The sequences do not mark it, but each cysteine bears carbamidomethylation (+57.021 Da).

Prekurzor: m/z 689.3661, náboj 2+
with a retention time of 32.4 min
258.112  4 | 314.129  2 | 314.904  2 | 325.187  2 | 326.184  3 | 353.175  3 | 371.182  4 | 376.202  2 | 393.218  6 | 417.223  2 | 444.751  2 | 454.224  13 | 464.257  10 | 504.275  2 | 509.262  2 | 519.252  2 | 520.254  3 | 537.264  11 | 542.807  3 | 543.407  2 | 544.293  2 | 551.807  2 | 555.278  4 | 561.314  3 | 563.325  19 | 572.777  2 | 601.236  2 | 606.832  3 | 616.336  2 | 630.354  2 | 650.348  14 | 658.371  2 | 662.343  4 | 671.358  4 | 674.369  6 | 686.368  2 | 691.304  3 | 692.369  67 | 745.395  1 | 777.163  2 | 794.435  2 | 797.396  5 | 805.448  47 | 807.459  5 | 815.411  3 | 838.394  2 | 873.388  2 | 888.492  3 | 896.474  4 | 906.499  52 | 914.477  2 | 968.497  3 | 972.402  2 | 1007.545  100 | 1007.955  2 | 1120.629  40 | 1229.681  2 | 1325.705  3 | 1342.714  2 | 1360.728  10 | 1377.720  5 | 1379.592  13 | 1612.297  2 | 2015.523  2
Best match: EQITTLEVAFAR
P(correct): 99%
Molecular formula: C61H100N16O20
Share of listed intensity explained: 74%
Bonds covered: 8 of 11
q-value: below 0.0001
Protein: Prefoldin subunit 3 (PDIGIT_LOCUS11659, A0A9W4UMQ9)
Location: 201-212
Taxon: Periconia digitata
Neutral mass: 1376.718 Da
Residues the ladder does not order: E1-Q2, F10-R12
Ions assigned: 353.175 -> b(3)-H2O, 393.218 -> y(3), 444.751 -> y(8)-H2O++, 454.224 -> b(4)-H2O, 464.257 -> y(4), 504.275 -> y(9)++, 551.807 -> y(10)-H2O++, 555.278 -> b(5)-H2O, 563.325 -> y(5), 616.336 -> y(11)-NH3++, 658.371 -> a(6), 686.368 -> b(6), 692.369 -> y(6), 797.396 -> b(7)-H2O, 805.448 -> y(7), 815.411 -> b(7), 888.492 -> y(8)-H2O, 896.474 -> b(8)-H2O, 906.499 -> y(8), 914.477 -> b(8), 968.497 -> b(9)-NH3, 1007.545 -> y(9), 1120.629 -> y(10), 1377.720 -> p

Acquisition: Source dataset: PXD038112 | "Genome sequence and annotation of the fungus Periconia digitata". Species of origin: Periconia digitata. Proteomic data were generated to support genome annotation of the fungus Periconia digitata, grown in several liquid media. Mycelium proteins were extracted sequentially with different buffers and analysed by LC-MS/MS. Conditions of this sample: strain: Y3 (CNCM I-4278); material: mycelium. Digestion of the proteins employed trypsin. The mass spectrometer was timsTOF Pro.